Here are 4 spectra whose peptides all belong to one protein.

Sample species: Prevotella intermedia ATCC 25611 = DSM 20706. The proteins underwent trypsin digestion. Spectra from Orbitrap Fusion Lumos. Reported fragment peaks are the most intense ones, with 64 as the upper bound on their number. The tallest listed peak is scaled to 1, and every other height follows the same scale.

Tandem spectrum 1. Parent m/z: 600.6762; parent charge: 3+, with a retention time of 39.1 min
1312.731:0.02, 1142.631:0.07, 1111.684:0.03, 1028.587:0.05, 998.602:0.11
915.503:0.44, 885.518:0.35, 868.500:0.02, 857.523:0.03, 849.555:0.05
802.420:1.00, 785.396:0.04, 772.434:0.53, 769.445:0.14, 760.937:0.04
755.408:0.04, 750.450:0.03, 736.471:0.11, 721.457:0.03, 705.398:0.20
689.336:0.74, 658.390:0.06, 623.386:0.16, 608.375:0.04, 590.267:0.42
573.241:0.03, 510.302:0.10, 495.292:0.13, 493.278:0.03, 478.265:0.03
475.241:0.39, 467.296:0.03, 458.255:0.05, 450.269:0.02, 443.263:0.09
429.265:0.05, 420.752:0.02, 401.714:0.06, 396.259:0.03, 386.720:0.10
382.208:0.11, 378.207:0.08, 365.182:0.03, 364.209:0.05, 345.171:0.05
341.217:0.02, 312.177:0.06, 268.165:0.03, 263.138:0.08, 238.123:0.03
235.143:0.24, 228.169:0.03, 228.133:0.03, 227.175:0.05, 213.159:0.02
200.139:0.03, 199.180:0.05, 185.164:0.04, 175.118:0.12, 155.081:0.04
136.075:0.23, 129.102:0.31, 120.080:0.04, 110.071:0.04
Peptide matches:
- YVKPGINILLVDYHR (prob. 0.99)
Ions assigned: 802.42 y6, 689.34 y5, 772.43 b7, 915.50 y7, 590.27 y4, 475.24 y3, 885.52 b8, 235.14 a2, 136.08 imm. Y, 705.40 y12(2+), 769.45 y13(2+), 495.29 int. PGINI, 175.12 y1, 998.60 b9, 382.21 int. PGIN, 386.72 b7(2+), 443.26 b8(2+), 263.14 b2, 378.21 b7-17(2+), 1142.63 y9, 658.39 b6, 312.18 y2, 401.71 y6(2+), 1028.59 y8, 345.17 y5(2+), 458.26 y7(2+), 199.18 int. IL-28, 227.18 int. IL, 608.38 int. PGINIL, 185.16 int. LV-28, 755.41 b7-17, 110.07 imm. H, 785.40 y6-17, 760.94 y13-17(2+), 155.08 int. PG, 200.14 int. IN-28, 268.17 int. PGI, 1111.68 b10, 573.24 y4-17, 857.52 a8, 396.26 int. KPGI, 238.12 y3(2+), 228.13 int. IN, 228.17 int. VK, 341.22 int. INI, 1312.73 y11, 868.50 b8-17, 213.16 int. LV

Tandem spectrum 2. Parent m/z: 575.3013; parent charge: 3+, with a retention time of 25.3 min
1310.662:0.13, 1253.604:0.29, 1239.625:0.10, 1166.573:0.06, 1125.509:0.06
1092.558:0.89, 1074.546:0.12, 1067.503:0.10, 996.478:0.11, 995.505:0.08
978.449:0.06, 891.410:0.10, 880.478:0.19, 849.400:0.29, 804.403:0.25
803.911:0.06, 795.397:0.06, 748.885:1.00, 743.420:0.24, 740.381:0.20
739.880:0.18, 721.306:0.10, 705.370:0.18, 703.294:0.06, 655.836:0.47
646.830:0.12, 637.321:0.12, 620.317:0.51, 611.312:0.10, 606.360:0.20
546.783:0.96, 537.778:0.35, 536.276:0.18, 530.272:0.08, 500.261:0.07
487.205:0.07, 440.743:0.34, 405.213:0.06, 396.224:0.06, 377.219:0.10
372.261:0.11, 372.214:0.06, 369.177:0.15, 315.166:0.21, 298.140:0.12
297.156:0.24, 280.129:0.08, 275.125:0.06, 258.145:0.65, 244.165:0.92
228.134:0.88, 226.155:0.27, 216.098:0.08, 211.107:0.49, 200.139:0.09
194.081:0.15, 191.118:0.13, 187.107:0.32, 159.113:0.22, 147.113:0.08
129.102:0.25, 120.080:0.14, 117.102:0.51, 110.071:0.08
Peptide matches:
- VQSVAFPDHHSFKPK (prob. 0.99)
Ions assigned: 748.89 y13(2+), 546.78 y9(2+), 244.17 y2, 1092.56 y9, 228.13 b2, 258.15 int. SVA, 620.32 y10(2+), 211.11 b2-17, 655.84 y11(2+), 537.78 y9-18(2+), 440.74 y7(2+), 187.11 int. SV, 226.16 y2-18, 804.40 y14-17(2+), 129.10 y1-18, 743.42 y6, 297.16 b3-18, 159.11 int. SV-28, 315.17 b3, 740.38 y13-18(2+)+i, 606.36 y5, 880.48 y7, 705.37 y12(2+), 739.88 y13-18(2+), 120.08 imm. F, 1310.66 y11, 1074.55 y9-18, 646.83 y11-18(2+), 298.14 b3-17, 372.26 y3, 1239.63 y10, 611.31 y10-18(2+), 721.31 int. PDHHSF, 200.14 a2, 147.11 y1, 995.51 y8, 216.10 int. QS, 110.07 imm. H, 500.26 int. HSFK, 487.21 int. PDHH, 372.21 y6(2+), 405.21 int. SVAF, 803.91 y14-18(2+), 275.13 int. HH, 396.22 b4-18

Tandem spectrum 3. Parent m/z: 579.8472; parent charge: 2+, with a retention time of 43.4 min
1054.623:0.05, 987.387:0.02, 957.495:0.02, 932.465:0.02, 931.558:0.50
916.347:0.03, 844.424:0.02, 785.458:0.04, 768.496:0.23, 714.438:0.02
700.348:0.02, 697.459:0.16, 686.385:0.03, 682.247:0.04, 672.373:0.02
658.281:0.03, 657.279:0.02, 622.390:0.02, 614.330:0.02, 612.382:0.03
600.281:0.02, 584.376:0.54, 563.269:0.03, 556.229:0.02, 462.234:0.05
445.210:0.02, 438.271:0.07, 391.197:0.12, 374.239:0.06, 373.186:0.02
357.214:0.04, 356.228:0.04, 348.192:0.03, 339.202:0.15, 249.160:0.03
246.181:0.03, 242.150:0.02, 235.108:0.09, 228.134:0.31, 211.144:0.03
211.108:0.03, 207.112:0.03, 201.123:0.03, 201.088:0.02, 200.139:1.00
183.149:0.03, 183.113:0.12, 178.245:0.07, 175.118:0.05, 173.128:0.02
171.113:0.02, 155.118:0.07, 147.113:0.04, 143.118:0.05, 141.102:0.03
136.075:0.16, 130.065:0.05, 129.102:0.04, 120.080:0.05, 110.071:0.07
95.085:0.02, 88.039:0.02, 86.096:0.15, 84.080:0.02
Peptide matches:
- NIYALPIQVK (prob. 0.99)
Ions assigned: 200.14 a2, 584.38 y5, 931.56 y8, 228.13 b2, 768.50 y7, 697.46 y6, 136.08 imm. Y, 86.10 imm. L/I, 339.20 int. PIQ, 391.20 b3, 235.11 int. YA, 438.27 int. PIQV, 374.24 y3, 462.23 b4, 129.10 y1-18, 356.23 y3-18, 147.11 y1, 357.21 y3-17, 785.46 b7, 348.19 int. IYA, 211.14 int. LP, 183.15 int. LP-28, 207.11 int. YA-28, 211.11 b2-17, 246.18 y2, 373.19 b3-18, 242.15 int. IQ, 672.37 b6, 84.08 imm. K-17, 445.21 b4-17

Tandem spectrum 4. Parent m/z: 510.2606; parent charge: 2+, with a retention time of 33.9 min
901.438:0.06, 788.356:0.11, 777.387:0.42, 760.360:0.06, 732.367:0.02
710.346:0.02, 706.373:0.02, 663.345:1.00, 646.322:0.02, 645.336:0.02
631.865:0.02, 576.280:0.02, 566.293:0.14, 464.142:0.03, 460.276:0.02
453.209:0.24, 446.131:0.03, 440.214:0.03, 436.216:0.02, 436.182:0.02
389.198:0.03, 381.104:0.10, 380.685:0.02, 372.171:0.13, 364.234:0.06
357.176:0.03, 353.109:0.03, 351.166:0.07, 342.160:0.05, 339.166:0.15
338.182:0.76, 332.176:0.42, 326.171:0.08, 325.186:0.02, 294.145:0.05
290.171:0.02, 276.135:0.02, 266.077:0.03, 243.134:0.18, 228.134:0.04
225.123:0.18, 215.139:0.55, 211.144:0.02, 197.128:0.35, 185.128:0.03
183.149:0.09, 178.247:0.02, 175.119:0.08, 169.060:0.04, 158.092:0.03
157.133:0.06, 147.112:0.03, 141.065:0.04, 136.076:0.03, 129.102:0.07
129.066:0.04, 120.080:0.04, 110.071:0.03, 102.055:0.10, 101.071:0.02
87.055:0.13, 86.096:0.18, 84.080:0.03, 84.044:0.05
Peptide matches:
- ELNPIDYR (prob. 0.99)
Ions assigned: 663.35 y5, 338.18 y2, 215.14 a2, 332.18 y5(2+), 777.39 y6, 453.21 y3, 225.12 b2-18, 86.10 imm. L/I, 243.13 b2, 339.17 b3-18, 566.29 y4, 87.06 imm. N, 102.06 a1, 183.15 int. PI-28, 175.12 y1, 326.17 int. PID, 760.36 y6-17, 84.04 imm. E-18, 228.13 int. LN, 389.20 y6(2+), 357.18 b3, 440.21 int. NPID, 136.08 imm. Y, 158.09 y1-17, 646.32 y5-17, 211.14 int. PI, 645.34 y5-18, 436.22 b4-18, 436.18 y3-17, 380.69 y6-17(2+), 325.19 int. LNP

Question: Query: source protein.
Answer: Tetraacyldisaccharide 4'-kinase (lpxK, A0A2G8I3L2).

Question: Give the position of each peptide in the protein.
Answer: YVKPGINILLVDYHR (151-165), ELNPIDYR (199-206), VQSVAFPDHHSFKPK (278-292), NIYALPIQVK (333-342).

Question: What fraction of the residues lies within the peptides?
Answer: 48 of the 395 residues, or 12%.